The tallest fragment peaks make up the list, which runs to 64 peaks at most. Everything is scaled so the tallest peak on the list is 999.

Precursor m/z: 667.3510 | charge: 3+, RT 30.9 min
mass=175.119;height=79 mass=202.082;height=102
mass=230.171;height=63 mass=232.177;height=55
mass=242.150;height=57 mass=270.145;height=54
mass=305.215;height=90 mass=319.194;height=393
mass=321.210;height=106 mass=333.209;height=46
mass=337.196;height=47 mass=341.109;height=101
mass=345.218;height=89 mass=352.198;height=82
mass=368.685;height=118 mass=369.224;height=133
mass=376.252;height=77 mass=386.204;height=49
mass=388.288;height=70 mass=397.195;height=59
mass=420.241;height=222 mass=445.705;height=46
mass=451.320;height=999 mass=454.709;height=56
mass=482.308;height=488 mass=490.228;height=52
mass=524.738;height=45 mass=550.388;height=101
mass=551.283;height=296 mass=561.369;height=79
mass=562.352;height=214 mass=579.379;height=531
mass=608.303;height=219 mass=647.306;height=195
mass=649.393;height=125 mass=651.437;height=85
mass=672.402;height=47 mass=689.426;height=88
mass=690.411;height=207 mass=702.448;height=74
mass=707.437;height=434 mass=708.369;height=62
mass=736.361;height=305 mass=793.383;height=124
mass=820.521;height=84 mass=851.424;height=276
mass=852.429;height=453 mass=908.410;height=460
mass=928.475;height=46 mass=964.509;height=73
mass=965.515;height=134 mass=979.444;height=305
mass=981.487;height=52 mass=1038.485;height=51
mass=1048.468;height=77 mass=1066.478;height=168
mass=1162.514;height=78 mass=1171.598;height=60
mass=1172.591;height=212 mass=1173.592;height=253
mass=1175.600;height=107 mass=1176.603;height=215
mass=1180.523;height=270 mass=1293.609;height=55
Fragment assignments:
451.320,y1
579.379,y2
707.437,y3
820.521,y4
420.241,b1
551.283,b2
608.303,b3
736.361,b4
793.383,b5
908.410,b6
979.444,b7
1066.478,b8
1180.523,b9
1293.609,b10
561.369,y2-H2O
562.352,y2-NH3
689.426,y3-H2O
690.411,y3-NH3
1048.468,b8-H2O
1162.514,b9-H2O
708.369,a4
1038.485,a8
202.082,internal SN
242.150,internal LQ
386.204,internal ASNL
305.215,tag ion
Ranking:
1. [TMTpro]-DMGQGDASNLQQK[TMTpro] (near certain)
Formula: C70[13C]14H140N20[15N]4O29S; Theoretical neutral mass: 1999.0290 Da; Precursor mass error: +1.1 ppm; Bond coverage: 12 of 12; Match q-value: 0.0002; From protein: Large neutral amino acids transporter small subunit 1 (Slc7a5, Q9Z127); Protein positions: 223-235; Protein's organism: Mus musculus; Residues the ladder does not order: none
Looks chimeric with: [TMTpro]-TAVC[Carbamidomethyl]DIPPR, charge 2, m/z 666.87; its peaks: y1 175.119, y3 369.224, y4 482.308, b5 851.424, b6 964.509

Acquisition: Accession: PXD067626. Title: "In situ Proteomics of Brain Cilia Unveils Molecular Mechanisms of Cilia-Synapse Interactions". Sample species: Mus musculus. The sample: extract: streptavidin-enriched biotinylated proteins; fraction: fraction 5. Protease used: trypsin. Fragment ions were generated by HCD.